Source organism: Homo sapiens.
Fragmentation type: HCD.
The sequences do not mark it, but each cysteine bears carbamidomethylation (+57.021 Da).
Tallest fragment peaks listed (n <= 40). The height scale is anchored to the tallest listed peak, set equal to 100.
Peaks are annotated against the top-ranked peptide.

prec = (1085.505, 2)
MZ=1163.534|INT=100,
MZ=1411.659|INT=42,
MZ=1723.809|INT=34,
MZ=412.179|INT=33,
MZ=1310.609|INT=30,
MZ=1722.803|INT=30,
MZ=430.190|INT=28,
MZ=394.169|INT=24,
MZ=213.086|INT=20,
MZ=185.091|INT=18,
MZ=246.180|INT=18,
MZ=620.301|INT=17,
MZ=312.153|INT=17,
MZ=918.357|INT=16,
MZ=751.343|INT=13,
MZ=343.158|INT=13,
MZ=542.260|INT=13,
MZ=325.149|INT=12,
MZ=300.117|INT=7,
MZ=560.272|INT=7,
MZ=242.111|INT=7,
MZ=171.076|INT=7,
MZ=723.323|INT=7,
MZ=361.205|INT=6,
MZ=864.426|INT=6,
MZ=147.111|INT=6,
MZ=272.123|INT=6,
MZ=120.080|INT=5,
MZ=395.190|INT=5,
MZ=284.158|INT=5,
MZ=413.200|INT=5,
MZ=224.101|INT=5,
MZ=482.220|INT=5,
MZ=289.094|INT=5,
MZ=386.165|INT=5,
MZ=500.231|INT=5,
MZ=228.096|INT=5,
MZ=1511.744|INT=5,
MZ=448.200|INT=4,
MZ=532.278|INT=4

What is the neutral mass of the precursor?
The expression (m/z − 1.00728) × 2 evaluates to 2168.995 Da.

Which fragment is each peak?
1163.534 -> y10 | 1411.659 -> y12 | 1723.809 -> y15+i | 1310.609 -> y11 | 1722.803 -> y15 | 430.190 -> b5-H2O | 213.086 -> int PD | 185.091 -> int SP | 246.180 -> y2 | 620.301 -> y5 | 312.153 -> int PDV | 751.343 -> y6 | 343.158 -> b4-H2O | 300.117 -> int SPD | 560.272 -> int PDVTF | 242.111 -> b3-H2O | 361.205 -> y3 | 864.426 -> y7 | 147.111 -> y1 | 120.080 -> F immonium | 413.200 -> int PDVT | 448.200 -> b5

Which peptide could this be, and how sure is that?
GTTTSPDVTFPSDLMCVDVK (99%)

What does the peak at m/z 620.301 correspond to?
The peak at m/z 620.301 belongs to y5, i.e. the last 5 residues (CVDVK), charge 1+.

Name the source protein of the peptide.
Kallikrein-7 (KLK7, P49862), residues 150 to 169.

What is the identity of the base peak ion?
Identity of m/z 1163.534: y10 - the last 10 residues (PSDLMCVDVK), charge 1+.

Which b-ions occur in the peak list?
b5.